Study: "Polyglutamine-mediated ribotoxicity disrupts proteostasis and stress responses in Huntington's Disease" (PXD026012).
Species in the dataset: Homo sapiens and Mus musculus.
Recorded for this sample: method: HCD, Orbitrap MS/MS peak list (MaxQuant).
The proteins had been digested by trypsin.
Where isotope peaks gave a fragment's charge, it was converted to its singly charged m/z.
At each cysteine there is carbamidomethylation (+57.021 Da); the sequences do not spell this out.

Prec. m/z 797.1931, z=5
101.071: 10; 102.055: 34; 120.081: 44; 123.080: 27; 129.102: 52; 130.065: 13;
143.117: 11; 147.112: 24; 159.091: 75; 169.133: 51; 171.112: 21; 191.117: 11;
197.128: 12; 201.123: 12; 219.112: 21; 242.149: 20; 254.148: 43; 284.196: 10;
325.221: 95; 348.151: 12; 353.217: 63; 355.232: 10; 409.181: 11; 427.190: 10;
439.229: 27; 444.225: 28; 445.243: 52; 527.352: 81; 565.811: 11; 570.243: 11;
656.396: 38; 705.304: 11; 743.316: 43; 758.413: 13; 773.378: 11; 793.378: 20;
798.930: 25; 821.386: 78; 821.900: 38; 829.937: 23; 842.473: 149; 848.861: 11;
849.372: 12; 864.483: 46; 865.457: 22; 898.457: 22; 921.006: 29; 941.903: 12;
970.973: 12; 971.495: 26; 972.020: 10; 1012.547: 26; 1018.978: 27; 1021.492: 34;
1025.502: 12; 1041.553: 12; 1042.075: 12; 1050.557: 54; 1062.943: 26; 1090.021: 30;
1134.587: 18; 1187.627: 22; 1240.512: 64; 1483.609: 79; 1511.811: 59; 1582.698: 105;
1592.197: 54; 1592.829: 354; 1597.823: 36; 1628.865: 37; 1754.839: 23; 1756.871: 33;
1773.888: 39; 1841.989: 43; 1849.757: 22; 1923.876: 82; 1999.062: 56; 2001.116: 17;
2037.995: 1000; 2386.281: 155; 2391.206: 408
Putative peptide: AK(+68.03)HTQESCETWGVNGETGTLVDMKELGIWEPLAVK - long shot, 25%
Assignments:
mz,ion
101.071,immonium Q
102.055,immonium E
129.102,y1-H2O+
147.112,y1+
159.091,immonium W
284.196,int(LGI)
444.225,int(TWGV)
527.352,y5+
570.243,b9++
656.396,y6+
705.304,b11-NH3++
842.473,y7+
848.861,b14++
864.483,y15++
921.006,y16++
941.903,b16++
1041.553,y19-H2O++
1042.075,y19-NH3++
1050.557,y19++
1062.943,b19-NH3++
1134.587,y21-H2O++
1240.512,b10+
1483.609,b12+
1582.698,b13+
1628.865,y14+
1999.062,y18+